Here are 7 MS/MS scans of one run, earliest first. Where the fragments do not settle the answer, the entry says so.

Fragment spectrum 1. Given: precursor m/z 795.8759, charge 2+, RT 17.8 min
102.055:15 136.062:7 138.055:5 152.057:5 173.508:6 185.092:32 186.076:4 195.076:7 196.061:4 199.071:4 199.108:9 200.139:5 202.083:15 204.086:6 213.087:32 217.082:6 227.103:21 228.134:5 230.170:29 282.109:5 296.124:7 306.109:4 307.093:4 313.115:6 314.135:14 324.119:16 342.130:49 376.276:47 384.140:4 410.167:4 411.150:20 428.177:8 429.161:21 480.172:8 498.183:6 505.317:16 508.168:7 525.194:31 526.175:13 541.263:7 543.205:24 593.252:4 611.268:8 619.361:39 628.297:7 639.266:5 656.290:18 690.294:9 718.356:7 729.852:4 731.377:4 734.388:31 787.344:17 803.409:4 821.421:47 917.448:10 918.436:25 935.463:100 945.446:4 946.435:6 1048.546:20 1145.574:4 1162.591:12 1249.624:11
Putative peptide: DPESNINSDNEK(tmt) 0.99
Monoisotopic mass: 1589.7372 Da
Annotated peaks:
376.28 y1+
505.32 y2+
619.36 y3+
734.39 y4+
821.42 y5+
935.46 y6+
1048.55 y7+
1162.59 y8+
1249.62 y9+
213.09 b2+
342.13 b3+
429.16 b4+
543.21 b5+
656.29 b6+
803.41 y5-H2O+
917.45 y6-H2O+
918.44 y6-NH3+
1145.57 y8-NH3+
729.85 y11-NH3++
195.08 b2-H2O+
324.12 b3-H2O+
411.15 b4-H2O+
525.19 b5-H2O+
526.18 b5-NH3+
639.27 b6-NH3+
185.09 a2+
314.14 a3+
628.30 a6+
199.07 int(ES-H2O)
199.11 int(PE-CO)
200.14 int(NI-CO)
202.08 int(SN)
217.08 int(ES)
227.10 int(PE)
228.13 int(NI)
428.18 int(PESN)
541.26 int(PESNI)
102.06 Imm-E
230.17 intact tag

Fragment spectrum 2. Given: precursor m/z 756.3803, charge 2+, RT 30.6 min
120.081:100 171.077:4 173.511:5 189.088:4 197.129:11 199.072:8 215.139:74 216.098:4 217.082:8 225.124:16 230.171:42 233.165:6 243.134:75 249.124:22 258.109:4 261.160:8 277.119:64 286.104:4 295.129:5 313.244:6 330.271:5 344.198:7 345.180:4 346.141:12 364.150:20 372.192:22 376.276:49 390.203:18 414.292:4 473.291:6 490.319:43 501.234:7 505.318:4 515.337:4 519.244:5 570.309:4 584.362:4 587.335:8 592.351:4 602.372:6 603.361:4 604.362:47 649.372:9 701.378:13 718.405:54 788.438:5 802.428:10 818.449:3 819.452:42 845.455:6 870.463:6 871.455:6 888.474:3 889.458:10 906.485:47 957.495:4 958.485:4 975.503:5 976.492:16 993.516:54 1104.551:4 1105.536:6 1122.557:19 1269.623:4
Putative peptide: ELFESSTNNNK(tmt) 0.99
Monoisotopic mass: 1510.7466 Da
Annotated peaks:
376.28 y1+
490.32 y2+
604.36 y3+
718.41 y4+
819.45 y5+
906.49 y6+
993.52 y7+
1122.56 y8+
1269.62 y9+
243.13 b2+
390.20 b3+
519.24 b4+
473.29 y2-NH3+
587.34 y3-NH3+
701.38 y4-NH3+
802.43 y5-NH3+
888.47 y6-H2O+
889.46 y6-NH3+
975.50 y7-H2O+
976.49 y7-NH3+
1104.55 y8-H2O+
1105.54 y8-NH3+
225.12 b2-H2O+
372.19 b3-H2O+
501.23 b4-H2O+
215.14 a2+
171.08 int(ST-H2O)
189.09 int(ST)
199.07 int(ES-H2O)
216.10 int(TN)
217.08 int(ES)
233.17 int(LF-CO)
249.12 int(FE-CO)
261.16 int(LF)
277.12 int(FE)
346.14 int(FES-H2O)
364.15 int(FES)
120.08 Imm-F
230.17 intact tag

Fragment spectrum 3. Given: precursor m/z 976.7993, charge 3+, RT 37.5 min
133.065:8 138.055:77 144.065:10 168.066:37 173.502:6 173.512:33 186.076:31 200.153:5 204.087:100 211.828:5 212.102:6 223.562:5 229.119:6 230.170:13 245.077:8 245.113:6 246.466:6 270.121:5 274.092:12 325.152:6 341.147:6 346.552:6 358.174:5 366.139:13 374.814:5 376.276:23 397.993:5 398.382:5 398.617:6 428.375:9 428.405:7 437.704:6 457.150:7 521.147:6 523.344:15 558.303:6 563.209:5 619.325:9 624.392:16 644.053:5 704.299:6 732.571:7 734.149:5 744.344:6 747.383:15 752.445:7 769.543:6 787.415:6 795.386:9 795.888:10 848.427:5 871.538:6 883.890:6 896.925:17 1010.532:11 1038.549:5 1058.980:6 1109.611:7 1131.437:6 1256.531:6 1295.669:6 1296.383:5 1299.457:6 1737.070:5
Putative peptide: (tmt)-NSSTQTQN(deam)GNENQGEVEEQTFK(tmt) 0.65 / (tmt)-NSSTQTQNGN(deam)ENQGEVEEQTFK(tmt) 0.10 / (tmt)-NSSTQTQNGNEN(deam)QGEVEEQTFK(tmt) 0.10 / anything else 0.15
Annotated peaks, assuming the first:
376.28 y1+
523.34 y2+
624.39 y3+
752.45 y4+
1010.53 y6+
1109.61 y7+
1295.67 y9+
619.33 b4+
747.38 b5+
848.43 b6+
230.17 intact tag

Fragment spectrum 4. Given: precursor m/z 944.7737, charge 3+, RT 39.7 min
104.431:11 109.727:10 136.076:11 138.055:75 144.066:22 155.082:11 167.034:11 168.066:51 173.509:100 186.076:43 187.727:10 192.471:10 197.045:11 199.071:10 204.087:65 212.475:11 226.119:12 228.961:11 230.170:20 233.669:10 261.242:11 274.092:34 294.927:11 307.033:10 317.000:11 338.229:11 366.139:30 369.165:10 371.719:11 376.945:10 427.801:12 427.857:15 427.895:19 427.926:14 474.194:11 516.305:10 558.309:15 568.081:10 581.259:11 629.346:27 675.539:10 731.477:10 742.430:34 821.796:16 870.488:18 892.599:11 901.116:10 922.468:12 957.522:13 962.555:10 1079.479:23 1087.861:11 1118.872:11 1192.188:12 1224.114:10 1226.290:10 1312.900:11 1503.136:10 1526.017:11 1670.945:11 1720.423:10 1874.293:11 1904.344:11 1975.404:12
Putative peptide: (tmt)-RQPMPSPSEGSLSSGGMDQ(deam)GSDAPAR 0.45 / anything else 0.55
Annotated peaks:
742.43 b4+
371.72 b4++
230.17 intact tag

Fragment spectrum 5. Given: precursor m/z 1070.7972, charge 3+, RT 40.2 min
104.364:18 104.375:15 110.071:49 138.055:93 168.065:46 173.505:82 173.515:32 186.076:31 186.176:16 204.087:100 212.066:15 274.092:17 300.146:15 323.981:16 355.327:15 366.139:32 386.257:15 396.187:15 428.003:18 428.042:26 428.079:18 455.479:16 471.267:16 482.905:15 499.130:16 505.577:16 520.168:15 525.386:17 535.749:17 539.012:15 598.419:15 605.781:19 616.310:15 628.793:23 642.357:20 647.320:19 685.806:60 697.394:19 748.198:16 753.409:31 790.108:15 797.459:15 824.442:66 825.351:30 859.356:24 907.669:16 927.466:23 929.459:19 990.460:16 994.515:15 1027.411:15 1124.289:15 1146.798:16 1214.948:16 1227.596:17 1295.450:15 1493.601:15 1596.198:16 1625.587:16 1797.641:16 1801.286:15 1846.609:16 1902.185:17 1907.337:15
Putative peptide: (tmt)-SQSDLDDQHDYDSVASDEDTDQEPLR via the M+1 peak 0.55 / anything else 0.45
Annotated peaks:
642.36 y5+
647.32 b4+
990.46 b7+
685.81 b10++
859.36 b13-H2O++
110.07 Imm-H

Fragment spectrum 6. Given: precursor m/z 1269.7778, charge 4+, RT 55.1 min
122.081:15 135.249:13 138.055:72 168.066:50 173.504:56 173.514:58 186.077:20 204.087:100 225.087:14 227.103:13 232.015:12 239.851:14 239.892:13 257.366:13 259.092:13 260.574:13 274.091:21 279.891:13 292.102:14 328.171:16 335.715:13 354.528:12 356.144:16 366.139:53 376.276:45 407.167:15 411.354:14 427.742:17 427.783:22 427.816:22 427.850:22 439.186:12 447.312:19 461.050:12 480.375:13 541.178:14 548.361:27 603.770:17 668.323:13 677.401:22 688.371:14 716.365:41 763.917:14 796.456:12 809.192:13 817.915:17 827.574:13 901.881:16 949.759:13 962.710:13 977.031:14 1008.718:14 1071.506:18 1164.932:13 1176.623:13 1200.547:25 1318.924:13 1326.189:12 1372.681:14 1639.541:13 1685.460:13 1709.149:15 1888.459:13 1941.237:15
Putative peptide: (tmt)-VEEEPEEEPEETAEDTTEDTEQDEDEEMDVGTDEEEETAK(tmt) via the M+1 peak 0.60 / anything else 0.40
Annotated peaks:
376.28 y1+
447.31 y2+
548.36 y3+
677.40 y4+
716.37 b4+
1071.51 b7+
1200.55 b8+
688.37 a4+

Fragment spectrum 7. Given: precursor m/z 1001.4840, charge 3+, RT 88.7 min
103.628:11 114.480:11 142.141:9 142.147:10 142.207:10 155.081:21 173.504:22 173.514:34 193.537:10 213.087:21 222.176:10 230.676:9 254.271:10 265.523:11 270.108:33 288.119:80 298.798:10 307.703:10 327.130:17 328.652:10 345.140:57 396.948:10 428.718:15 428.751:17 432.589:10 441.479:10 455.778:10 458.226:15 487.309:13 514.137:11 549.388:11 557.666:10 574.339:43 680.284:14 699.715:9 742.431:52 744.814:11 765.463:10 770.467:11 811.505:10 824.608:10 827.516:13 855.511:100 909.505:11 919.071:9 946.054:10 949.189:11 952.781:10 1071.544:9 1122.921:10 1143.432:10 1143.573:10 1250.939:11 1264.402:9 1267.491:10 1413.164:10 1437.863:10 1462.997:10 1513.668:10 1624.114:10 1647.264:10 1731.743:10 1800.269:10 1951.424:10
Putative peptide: (tmt)-GTVSPALPTGES(ph)PEWVQEQGALLGPDG via the M+1 peak 0.85 / anything else 0.15
Monoisotopic mass: 3000.4321 Da
Annotated peaks:
288.12 y3+
345.14 y4+
458.23 y5+
487.31 b3+
574.34 b4+
742.43 b6+
855.51 b7+
270.11 y3-H2O+
327.13 y4-H2O+
827.52 a7+

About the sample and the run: Sample origin: Homo sapiens. SDS lysis of frozen tumour tissue, pooling per subgroup, trypsin digestion, TMT 4-plex labelling, basic pH RP fractionation into 12 fractions, TiO2 phosphopeptide enrichment; nanoLC-MS/MS on Orbitrap Fusion/Velos, HCD, data-dependent. Experimental condition: material: pituitary tumour tissue; clinical group: non-functioning pituitary tumour; extract: TiO2 phosphopeptide enrichment; tmt channels: non-invasive/non-recurrent (126), invasive (127, 129), recurrent (130); fraction: bRPLC fraction 8. The protease here was trypsin. The experiment used HCD for fragmentation.